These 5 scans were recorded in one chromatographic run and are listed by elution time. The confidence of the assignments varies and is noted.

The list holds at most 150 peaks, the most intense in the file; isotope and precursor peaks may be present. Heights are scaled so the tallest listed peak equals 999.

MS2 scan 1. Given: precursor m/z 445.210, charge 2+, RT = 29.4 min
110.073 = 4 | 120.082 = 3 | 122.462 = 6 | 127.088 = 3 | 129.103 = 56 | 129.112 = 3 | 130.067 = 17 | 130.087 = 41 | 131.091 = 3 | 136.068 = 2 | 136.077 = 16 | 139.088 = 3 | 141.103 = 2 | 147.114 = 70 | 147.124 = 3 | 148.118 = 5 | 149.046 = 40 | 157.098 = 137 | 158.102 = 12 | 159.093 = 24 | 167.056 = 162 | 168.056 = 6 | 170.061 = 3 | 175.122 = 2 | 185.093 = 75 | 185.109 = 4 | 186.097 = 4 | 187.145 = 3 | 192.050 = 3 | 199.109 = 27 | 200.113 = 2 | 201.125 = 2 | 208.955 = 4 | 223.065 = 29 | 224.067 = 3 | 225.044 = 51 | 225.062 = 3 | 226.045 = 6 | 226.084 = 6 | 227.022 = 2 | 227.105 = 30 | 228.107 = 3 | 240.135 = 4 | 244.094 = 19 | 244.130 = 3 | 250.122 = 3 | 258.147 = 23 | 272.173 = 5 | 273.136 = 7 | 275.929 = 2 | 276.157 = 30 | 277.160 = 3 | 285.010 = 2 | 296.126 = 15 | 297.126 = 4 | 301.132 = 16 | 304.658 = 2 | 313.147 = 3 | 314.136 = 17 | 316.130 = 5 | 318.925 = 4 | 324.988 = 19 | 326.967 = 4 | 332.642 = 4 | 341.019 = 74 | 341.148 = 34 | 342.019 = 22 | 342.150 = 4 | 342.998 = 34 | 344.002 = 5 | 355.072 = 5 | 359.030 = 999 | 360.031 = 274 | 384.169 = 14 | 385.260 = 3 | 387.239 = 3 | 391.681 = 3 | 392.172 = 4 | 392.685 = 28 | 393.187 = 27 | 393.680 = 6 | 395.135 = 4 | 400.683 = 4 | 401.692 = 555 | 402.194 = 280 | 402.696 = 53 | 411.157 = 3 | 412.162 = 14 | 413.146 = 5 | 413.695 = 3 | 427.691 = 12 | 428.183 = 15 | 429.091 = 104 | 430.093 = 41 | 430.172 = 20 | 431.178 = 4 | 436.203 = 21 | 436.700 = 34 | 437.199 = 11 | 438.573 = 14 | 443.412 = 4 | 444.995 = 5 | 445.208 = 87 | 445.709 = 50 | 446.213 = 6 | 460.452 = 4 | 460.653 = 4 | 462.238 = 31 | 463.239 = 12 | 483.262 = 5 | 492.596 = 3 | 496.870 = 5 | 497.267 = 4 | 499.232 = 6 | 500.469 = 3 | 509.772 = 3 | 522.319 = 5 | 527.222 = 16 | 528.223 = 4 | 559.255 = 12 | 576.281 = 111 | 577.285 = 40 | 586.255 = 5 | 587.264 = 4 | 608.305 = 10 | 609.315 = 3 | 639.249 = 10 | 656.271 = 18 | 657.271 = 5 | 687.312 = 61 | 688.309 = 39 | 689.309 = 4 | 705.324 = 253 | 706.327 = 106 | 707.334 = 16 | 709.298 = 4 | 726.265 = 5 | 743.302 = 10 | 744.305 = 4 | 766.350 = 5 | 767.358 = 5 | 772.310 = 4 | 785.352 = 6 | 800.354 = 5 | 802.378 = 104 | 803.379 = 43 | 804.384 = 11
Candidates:
1) SPENWEK (99%)
What each peak is: [(129.103, "y1-H2O"), (130.087, "y1-NH3"), (131.091, "y1-NH3 iso1"), (147.114, "y1"), (148.118, "y1 iso1"), (157.098, "a2"), (158.102, "a2 iso1"), (159.093, "immonium W"), (185.093, "b2"), (186.097, "b2 iso1"), (199.109, "int PE-CO"), (200.113, "int PE-CO iso1"), (226.084, "int EN-H2O"), (227.105, "int PE"), (228.107, "int PE iso1"), (244.094, "int EN"), (258.147, "y2-H2O"), (273.136, "int NW-CO"), (276.157, "y2"), (277.160, "y2 iso1"), (296.126, "b3-H2O"), (297.126, "b3-H2O iso1"), (301.132, "int NW"), (314.136, "b3"), (316.130, "int WE"), (341.148, "int PEN"), (342.150, "int PEN iso1"), (392.685, "y6-H2O(2+)"), (393.187, "y6-H2O(2+) iso1"), (401.692, "y6(2+)"), (402.194, "y6(2+) iso1"), (402.696, "y6(2+) iso2"), (411.157, "b4-NH3"), (412.162, "int ENW-H2O"), (428.183, "b4"), (430.172, "int ENW"), (431.178, "int ENW iso1"), (436.203, "p-H2O(2+)"), (445.208, "p(2+)"), (445.709, "p(2+) iso1"), (446.213, "p(2+) iso2"), (462.238, "y3"), (463.239, "y3 iso1"), (559.255, "y4-NH3"), (576.281, "y4"), (577.285, "y4 iso1"), (656.271, "int PENWE"), (657.271, "int PENWE iso1"), (687.312, "y5-H2O"), (688.309, "y5-H2O iso1"), (689.309, "y5-H2O iso2"), (705.324, "y5"), (706.327, "y5 iso1"), (707.334, "y5 iso2"), (743.302, "b6"), (744.305, "b6 iso1"), (785.352, "y6-NH3"), (802.378, "y6"), (803.379, "y6 iso1"), (804.384, "y6 iso2")]

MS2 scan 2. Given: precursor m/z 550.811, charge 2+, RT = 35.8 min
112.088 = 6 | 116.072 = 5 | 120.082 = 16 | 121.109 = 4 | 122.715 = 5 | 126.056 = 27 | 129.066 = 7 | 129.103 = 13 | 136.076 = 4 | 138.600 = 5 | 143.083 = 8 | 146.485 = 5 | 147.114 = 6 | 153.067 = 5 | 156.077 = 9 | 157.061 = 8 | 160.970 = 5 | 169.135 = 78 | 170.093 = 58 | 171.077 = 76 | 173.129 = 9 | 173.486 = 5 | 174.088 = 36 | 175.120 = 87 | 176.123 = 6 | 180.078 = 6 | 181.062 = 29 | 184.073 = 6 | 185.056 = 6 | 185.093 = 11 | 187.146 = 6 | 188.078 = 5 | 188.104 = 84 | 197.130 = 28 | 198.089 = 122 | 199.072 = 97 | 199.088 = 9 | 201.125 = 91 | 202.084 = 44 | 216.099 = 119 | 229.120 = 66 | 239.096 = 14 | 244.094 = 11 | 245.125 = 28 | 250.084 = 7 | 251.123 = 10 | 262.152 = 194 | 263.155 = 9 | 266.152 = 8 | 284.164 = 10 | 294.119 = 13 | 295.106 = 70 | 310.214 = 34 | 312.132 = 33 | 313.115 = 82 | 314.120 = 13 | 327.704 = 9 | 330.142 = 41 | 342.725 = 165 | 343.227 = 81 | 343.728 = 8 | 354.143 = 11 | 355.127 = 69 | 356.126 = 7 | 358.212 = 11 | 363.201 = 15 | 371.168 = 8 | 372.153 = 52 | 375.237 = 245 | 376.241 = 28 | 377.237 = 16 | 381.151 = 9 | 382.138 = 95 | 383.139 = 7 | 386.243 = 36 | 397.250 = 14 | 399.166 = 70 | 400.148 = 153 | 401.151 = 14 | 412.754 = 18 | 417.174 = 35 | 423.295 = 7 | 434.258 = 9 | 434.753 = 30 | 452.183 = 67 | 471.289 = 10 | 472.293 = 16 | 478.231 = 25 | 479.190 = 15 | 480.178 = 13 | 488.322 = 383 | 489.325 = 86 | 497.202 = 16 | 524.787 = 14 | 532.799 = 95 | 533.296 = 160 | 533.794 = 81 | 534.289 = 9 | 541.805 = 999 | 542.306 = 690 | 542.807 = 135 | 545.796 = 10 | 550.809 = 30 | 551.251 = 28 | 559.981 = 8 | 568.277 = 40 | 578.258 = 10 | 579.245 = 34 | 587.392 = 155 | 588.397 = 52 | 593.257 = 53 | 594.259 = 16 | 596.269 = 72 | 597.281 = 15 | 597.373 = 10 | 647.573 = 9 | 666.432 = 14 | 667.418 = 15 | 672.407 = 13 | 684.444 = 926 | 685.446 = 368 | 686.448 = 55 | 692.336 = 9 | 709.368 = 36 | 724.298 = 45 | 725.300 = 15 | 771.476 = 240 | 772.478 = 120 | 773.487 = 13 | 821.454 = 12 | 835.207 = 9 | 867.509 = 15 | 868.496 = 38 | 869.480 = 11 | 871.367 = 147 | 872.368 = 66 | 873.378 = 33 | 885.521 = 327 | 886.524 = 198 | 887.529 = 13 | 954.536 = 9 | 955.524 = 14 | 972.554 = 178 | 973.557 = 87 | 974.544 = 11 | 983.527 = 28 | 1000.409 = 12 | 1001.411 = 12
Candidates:
1) QSNSPVLLSR (99%)
What each peak is: [(112.088, "immonium R-NH3"), (169.135, "int PV-CO"), (173.129, "int LS-CO"), (174.088, "int SN-CO"), (175.120, "y1"), (176.123, "y1 iso1"), (184.073, "int SN-H2O"), (185.093, "int SP"), (188.104, "a2"), (197.130, "int PV"), (198.089, "b2-H2O"), (199.072, "b2-NH3"), (201.125, "int LS"), (202.084, "int SN"), (216.099, "b2"), (245.125, "y2-NH3"), (262.152, "y2"), (263.155, "y2 iso1"), (266.152, "int SPV-H2O"), (284.164, "int SPV"), (310.214, "int PVL"), (312.132, "b3-H2O"), (313.115, "b3-NH3"), (314.120, "b3-NH3 iso1"), (330.142, "b3"), (342.725, "y6(2+)"), (343.227, "y6(2+) iso1"), (343.728, "y6(2+) iso2"), (358.212, "y3-NH3"), (375.237, "y3"), (376.241, "y3 iso1"), (377.237, "y7-H2O(2+)"), (386.243, "y7(2+)"), (397.250, "int SPVL"), (399.166, "b4-H2O"), (400.148, "b4-NH3"), (401.151, "b4-NH3 iso1"), (417.174, "b4"), (434.258, "y8-H2O(2+)"), (434.753, "y8-NH3(2+)"), (488.322, "y4"), (489.325, "y4 iso1"), (497.202, "b5-NH3"), (541.805, "p-H2O(2+)"), (542.306, "p-H2O(2+) iso1"), (542.807, "p-H2O(2+) iso2"), (550.809, "p(2+)"), (587.392, "y5"), (588.397, "y5 iso1"), (596.269, "b6-NH3"), (666.432, "y6-H2O"), (667.418, "y6-NH3"), (684.444, "y6"), (685.446, "y6 iso1"), (686.448, "y6 iso2"), (771.476, "y7"), (772.478, "y7 iso1"), (773.487, "y7 iso2"), (821.454, "b8-H2O"), (867.509, "y8-H2O"), (868.496, "y8-NH3"), (885.521, "y8"), (886.524, "y8 iso1"), (887.529, "y8 iso2"), (954.536, "y9-H2O"), (955.524, "y9-NH3"), (972.554, "y9"), (973.557, "y9 iso1")]

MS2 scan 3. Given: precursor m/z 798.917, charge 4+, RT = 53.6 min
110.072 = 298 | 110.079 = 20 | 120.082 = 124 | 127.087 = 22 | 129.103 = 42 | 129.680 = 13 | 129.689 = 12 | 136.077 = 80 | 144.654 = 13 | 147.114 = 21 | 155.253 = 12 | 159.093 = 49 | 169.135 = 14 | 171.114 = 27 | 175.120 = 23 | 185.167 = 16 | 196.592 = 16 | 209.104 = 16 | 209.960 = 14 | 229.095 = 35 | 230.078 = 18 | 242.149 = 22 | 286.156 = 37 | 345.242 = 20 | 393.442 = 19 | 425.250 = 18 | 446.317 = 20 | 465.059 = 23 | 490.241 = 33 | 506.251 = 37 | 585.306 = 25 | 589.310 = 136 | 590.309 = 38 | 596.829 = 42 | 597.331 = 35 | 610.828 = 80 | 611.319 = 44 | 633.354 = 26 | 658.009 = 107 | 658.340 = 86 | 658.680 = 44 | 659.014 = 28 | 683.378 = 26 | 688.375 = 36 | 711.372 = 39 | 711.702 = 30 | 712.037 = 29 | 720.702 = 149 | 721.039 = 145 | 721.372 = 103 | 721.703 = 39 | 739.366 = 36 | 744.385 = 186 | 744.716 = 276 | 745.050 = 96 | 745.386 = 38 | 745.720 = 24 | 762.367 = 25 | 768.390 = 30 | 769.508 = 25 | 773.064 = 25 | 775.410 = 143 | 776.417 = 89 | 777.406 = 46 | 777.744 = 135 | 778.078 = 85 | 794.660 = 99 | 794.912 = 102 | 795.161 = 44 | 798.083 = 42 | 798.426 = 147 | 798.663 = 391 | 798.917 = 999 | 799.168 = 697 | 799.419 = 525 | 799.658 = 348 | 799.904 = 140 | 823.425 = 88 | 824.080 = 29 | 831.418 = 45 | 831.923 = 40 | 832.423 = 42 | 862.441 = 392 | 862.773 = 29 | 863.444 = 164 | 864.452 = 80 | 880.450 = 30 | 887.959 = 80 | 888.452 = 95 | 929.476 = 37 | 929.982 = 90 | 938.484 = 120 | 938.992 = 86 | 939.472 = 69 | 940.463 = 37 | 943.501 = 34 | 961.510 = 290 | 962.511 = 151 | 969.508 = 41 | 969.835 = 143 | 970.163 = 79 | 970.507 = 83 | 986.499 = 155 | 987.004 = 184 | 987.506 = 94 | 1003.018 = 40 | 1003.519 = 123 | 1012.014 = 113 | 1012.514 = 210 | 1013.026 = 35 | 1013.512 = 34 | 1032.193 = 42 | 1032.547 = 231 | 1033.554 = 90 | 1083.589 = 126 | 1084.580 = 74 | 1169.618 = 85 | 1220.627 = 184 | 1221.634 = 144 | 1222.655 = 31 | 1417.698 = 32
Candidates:
1) VSTQEALKLIHPTEN[+0.9840]ITFHAVSSVVNNSR (75%)
2) VSTQEALKLIHPTENITFHAVSSVVNNSR isolated at M+1 (10%)
What each peak is for the first candidate: [(110.072, "immonium H"), (120.082, "immonium F"), (171.114, "int AV"), (175.120, "y1"), (209.104, "int HA"), (229.095, "int NN"), (286.156, "y5-H2O(2+)"), (490.241, "y4"), (585.306, "y11(2+)"), (589.310, "y5"), (590.309, "y5 iso1"), (688.375, "y6"), (711.372, "b7-H2O"), (775.410, "y7"), (776.417, "y7 iso1"), (777.744, "b21(3+)"), (778.078, "b21(3+) iso1"), (794.660, "p-NH3(4+)"), (794.912, "p-NH3(4+) iso1"), (795.161, "p-NH3(4+) iso2"), (823.425, "y15(2+)"), (862.441, "y8"), (863.444, "y8 iso1"), (864.452, "y8 iso2"), (943.501, "y9-H2O"), (961.510, "y9"), (962.511, "y9 iso1"), (1032.547, "y10"), (1033.554, "y10 iso1"), (1169.618, "y11")]

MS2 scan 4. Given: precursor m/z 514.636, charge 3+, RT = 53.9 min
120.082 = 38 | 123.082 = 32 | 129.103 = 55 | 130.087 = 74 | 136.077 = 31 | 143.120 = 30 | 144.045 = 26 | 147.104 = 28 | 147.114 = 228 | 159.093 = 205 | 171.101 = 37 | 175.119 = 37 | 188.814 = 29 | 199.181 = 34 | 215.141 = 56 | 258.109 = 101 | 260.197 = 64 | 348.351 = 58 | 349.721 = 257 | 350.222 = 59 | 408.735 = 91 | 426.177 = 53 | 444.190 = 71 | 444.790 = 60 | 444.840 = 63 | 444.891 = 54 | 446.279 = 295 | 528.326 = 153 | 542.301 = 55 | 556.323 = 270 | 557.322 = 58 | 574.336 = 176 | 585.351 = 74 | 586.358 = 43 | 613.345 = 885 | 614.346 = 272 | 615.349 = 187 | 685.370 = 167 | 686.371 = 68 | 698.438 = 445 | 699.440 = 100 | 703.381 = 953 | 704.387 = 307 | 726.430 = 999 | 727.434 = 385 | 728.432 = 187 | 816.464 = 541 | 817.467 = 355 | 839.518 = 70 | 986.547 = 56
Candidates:
1) [+42.0106]-KRGTAGLLEQWLK (98%)
What each peak is: [(129.103, "y1-H2O"), (130.087, "y1-NH3"), (143.120, "a1"), (147.114, "y1"), (159.093, "immonium W"), (258.109, "int EQ"), (260.197, "y2"), (408.735, "y6(2+)"), (426.177, "int EQW-H2O"), (444.190, "int EQW"), (446.279, "y3"), (528.326, "a5"), (556.323, "b5"), (557.322, "b5 iso1"), (574.336, "y4"), (585.351, "a6"), (586.358, "a6 iso1"), (613.345, "b6"), (614.346, "b6 iso1"), (615.349, "b6 iso2"), (685.370, "y5-H2O"), (686.371, "y5-H2O iso1"), (698.438, "a7"), (699.440, "a7 iso1"), (703.381, "y5"), (704.387, "y5 iso1"), (726.430, "b7"), (727.434, "b7 iso1"), (728.432, "b7 iso2"), (816.464, "y6"), (817.467, "y6 iso1"), (839.518, "b8")]

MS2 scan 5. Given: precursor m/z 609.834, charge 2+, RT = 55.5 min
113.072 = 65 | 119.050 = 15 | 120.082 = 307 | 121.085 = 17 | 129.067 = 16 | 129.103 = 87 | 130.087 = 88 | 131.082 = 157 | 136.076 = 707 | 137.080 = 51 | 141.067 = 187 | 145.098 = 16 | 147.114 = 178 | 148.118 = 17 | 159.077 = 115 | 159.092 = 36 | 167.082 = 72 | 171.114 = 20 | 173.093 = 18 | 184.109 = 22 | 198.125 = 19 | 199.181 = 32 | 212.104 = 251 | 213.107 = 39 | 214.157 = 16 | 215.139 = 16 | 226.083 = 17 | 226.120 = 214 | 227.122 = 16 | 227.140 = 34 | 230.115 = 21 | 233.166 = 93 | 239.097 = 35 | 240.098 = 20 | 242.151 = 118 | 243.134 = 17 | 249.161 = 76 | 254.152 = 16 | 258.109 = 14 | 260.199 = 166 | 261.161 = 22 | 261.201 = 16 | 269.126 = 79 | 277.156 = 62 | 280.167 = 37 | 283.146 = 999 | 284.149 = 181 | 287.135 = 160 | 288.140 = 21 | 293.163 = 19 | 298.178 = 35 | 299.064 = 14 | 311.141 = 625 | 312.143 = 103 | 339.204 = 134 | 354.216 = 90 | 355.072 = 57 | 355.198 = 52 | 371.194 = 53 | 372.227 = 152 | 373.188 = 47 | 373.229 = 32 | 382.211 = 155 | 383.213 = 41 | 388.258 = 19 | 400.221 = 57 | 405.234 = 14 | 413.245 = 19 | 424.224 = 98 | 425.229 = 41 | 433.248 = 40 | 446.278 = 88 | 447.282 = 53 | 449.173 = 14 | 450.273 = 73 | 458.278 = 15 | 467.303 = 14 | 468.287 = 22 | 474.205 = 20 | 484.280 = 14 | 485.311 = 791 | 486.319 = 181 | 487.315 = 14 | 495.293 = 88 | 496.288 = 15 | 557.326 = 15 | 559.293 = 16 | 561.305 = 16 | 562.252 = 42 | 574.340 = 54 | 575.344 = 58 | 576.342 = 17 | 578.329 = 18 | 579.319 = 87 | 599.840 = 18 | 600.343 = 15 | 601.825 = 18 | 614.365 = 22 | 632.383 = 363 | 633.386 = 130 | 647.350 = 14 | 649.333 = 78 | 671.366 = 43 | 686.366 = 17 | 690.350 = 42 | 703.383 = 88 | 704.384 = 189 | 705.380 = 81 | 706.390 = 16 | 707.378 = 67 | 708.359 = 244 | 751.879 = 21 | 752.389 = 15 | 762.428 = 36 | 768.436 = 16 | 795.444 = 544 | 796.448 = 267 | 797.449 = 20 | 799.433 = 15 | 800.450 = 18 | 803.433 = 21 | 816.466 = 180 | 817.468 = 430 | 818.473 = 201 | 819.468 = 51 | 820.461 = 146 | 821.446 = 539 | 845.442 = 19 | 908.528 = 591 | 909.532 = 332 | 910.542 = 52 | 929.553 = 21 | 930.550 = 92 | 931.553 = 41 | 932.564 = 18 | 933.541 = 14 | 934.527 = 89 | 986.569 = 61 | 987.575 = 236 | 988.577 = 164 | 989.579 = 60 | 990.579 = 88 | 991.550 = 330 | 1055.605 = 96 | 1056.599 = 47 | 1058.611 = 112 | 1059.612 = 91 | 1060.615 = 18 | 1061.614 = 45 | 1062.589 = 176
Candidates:
1) YFIYFPQIK (99%)
What each peak is: [(120.082, "immonium F"), (121.085, "immonium F iso1"), (129.103, "y1-H2O"), (130.087, "y1-NH3"), (136.076, "immonium Y"), (137.080, "immonium Y iso1"), (147.114, "y1"), (148.118, "y1 iso1"), (198.125, "int PQ-CO"), (214.157, "int QI-CO"), (226.120, "int PQ"), (227.122, "int PQ iso1"), (233.166, "int FI-CO"), (242.151, "int QI"), (249.161, "int IY-CO"), (260.199, "y2"), (261.161, "int FI"), (261.201, "y2 iso1"), (277.156, "int IY"), (283.146, "a2"), (284.149, "a2 iso1"), (311.141, "b2"), (312.143, "b2 iso1"), (339.204, "int PQI"), (373.188, "int FPQ"), (388.258, "y3"), (424.224, "b3"), (425.229, "b3 iso1"), (467.303, "y4-H2O"), (468.287, "y4-NH3"), (485.311, "y4"), (486.319, "y4 iso1"), (632.383, "y5"), (633.386, "y5 iso1"), (795.444, "y6"), (796.448, "y6 iso1"), (797.449, "y6 iso2"), (908.528, "y7"), (909.532, "y7 iso1"), (910.542, "y7 iso2"), (1055.605, "y8"), (1056.599, "y8 iso1")]
Apparently also in the isolation window: GTAGLLEQWLK [z=2] - b2 159.077, b3 230.115, b4 287.135, b5 400.221, y3 446.278, y4 574.340, y5 703.383, y6 816.466, y7 929.553, y8 986.569

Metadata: The sample material stems from Homo sapiens. Fragmentation technique: HCD.